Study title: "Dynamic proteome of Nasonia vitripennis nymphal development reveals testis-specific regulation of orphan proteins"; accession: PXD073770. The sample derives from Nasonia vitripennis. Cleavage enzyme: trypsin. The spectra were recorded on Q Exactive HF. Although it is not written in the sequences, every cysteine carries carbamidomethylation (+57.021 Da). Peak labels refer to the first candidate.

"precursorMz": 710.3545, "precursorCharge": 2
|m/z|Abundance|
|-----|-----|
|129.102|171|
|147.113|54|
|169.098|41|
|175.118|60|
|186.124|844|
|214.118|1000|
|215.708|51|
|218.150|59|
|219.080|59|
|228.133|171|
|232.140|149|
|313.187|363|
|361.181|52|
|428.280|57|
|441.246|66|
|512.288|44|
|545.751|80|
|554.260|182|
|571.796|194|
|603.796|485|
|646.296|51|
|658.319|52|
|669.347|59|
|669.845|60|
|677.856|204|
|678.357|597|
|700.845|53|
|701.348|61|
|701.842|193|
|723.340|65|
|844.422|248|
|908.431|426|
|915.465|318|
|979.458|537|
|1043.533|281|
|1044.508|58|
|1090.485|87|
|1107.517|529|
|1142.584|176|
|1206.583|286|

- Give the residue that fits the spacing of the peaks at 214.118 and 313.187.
  Taking the difference yields 99.069, in agreement with valine (V), residue mass 99.068.

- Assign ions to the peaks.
  175.118 [y1 +R]; 232.140 [y2 +G]; 361.181 [y3 +E]; 723.340 [y6 +SM(ox)K]; 908.431 [y8 +GQ]; 979.458 [y9 +A]; 1107.517 [y10 +Q]; 554.260 [y10(2+)]; 1206.583 [y11 +V]; 603.796 [y11(2+)]; 214.118 [b2 +NV]; 313.187 [b3 +V]; 441.246 [b4 +Q]; 844.422 [y8-CH4SO]; 915.465 [y9-CH4SO]; 1090.485 [y10-NH3]; 545.751 [y10-NH3(2+)]; 1142.584 [y11-CH4SO]; 571.796 [y11-CH4SO(2+)]; 186.124 [a2]; 678.357 [parent-CH4SO(2+)]; 701.348 [parent-H2O(2+)]; 701.842 [parent-NH3(2+)]; 228.133 [internal VQ]

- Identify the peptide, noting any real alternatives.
  NVVQAGQSM(ox)KEGR
Reliability: 0.99
Could also be: nothing close

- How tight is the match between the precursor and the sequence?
  With a calculated m/z of 710.3541, the error comes to +0.6 ppm.

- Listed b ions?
  b2, b3 and b4.

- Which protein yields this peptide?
  D-3-phosphoglycerate dehydrogenase (100116297, A0A7M7G255), residues 119 to 131.